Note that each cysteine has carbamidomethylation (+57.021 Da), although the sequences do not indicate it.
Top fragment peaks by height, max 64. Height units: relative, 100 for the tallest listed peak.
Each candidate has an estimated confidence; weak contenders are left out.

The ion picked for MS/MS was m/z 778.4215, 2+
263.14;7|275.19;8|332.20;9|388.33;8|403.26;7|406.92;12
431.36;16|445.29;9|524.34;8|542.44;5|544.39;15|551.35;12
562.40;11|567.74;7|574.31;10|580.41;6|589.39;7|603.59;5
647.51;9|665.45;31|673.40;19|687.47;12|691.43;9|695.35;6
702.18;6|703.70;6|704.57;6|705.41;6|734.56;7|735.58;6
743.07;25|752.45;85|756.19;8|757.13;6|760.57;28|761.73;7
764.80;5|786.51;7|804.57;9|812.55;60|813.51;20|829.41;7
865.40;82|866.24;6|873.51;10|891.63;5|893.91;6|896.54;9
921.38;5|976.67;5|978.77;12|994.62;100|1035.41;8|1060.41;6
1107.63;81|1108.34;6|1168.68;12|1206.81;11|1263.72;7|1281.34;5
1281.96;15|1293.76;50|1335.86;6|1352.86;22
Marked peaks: {"b2": 263.14, "y3": 275.19, "b3-H2O": 332.20, "y4": 388.33, "b4-H2O": 431.36, "b5-H2O": 544.39, "y5": 551.35, "b5": 562.40, "y12^2 or y6-H2O": 647.51, "y6": 665.45, "b6-H2O": 673.40, "b6": 691.43, "y7-H2O": 734.56, "y7": 752.45, "b7-H2O": 786.51, "b7": 804.57, "y8": 865.40, "y8 iso1": 866.24, "b8-H2O": 873.51, "b8": 891.63, "y9-H2O": 976.67, "y9": 994.62, "y10": 1107.63, "b10": 1168.68, "y11": 1206.81, "b11-H2O": 1263.72, "y12": 1293.76, "b12-NH3": 1335.86, "b12": 1352.86}
Best hit: YVSVIELSNYLAGK (prob. 99%)
Mods: none
Theoretical neutral mass: 1554.8294 Da
Intensity explained: 65%
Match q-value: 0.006
From protein: Coproheme decarboxylase (chdC, A6QEP0)
Location: 104-117
Measured neutral mass: 1554.828 Da
Termini: one end was not made by the enzyme

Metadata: The sample derives from Staphylococcus aureus subsp. aureus str. Newman. Proteins were digested with trypsin. The spectra were recorded with CID fragmentation. Fragment tolerance: 0.5 m/z.